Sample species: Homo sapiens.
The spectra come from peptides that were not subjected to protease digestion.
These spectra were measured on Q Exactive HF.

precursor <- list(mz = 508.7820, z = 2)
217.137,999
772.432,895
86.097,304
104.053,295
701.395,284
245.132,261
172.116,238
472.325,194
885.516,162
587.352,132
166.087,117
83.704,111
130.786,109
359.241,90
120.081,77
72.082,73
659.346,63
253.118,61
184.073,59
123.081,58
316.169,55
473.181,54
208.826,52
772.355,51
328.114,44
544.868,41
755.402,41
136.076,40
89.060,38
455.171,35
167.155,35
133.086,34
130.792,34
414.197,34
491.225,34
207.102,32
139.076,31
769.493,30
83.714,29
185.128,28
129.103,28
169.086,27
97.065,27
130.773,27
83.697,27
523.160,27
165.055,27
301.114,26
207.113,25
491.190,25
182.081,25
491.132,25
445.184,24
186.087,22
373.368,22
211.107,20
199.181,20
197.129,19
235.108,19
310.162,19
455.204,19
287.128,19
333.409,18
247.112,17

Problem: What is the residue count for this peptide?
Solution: Peptide length = 9 residues.

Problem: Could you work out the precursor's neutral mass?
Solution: 1015.549 Da, obtained as 2 × (m/z − 1.00728).

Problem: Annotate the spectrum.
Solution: 359.24 = y3 +ARL, 472.33 = y4 +I, 587.35 = y5 +D, 701.40 = y6 +N, 772.43 = y7 +A, 885.52 = y8 +L, 245.13 = b2 +ML, 316.17 = b3 +A, 755.40 = y7-NH3, 217.14 = a2, 185.13 = internal LA, 186.09 = internal AN, 301.11 = internal AND, 414.20 = internal LAND, 86.10 = immonium L/I, 104.05 = immonium M

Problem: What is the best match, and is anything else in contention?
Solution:
* MLANDIARL (99%)

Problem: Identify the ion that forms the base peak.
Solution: m/z 217.137 is due to a2, that is, the first 2 residues (ML), charge 1+, minus CO.